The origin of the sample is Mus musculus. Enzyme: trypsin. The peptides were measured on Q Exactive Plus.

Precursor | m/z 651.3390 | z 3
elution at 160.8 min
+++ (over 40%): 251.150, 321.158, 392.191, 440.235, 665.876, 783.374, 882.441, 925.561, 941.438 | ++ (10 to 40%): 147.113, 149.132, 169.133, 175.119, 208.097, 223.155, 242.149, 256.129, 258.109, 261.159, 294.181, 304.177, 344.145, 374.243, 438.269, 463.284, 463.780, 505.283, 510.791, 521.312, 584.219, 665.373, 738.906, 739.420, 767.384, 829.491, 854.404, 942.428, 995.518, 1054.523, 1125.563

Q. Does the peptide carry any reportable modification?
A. Yes, the peptide bears propionamide on C17.

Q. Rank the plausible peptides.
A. VSSPTLLEALSSDFLAC[Propionamide]K (90%)

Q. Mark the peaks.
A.
ion	m/z
y1	147.113
b3-18	256.129
y2	321.158
y3	392.191
y4	505.283
y6	767.384
y7	854.404
y8	941.438
y9	1054.523
y10	1125.563

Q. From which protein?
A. E3 ubiquitin-protein ligase TRIM56 (Trim56, Q80VI1), residues 5 to 22.

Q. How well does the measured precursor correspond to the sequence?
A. The calculated m/z equals 651.3397; accordingly, the error equals -1.1 ppm.

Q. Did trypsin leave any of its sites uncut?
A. No.

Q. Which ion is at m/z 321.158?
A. The peak at m/z 321.158 is y2: the last 2 residues (CK), charge 1+.